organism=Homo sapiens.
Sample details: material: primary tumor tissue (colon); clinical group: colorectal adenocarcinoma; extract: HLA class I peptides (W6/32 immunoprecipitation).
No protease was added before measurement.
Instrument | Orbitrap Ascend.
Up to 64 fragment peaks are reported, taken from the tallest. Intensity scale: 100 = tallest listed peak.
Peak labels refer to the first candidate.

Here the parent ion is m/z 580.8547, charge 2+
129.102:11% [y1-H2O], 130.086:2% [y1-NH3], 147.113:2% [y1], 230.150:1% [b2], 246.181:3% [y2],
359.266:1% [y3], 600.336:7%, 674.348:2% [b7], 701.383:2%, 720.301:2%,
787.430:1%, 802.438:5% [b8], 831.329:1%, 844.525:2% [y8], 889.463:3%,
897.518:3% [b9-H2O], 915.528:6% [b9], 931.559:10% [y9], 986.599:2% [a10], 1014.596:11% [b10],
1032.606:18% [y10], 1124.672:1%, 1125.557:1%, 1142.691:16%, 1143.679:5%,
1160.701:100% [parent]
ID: KTSGSNVKIVK
Estimated confidence: low, 55%
Close rivals: KTSGNSVKIVK (low, 40%)
The evidence is split between these peptides.
Observed mass: 1159.695 Da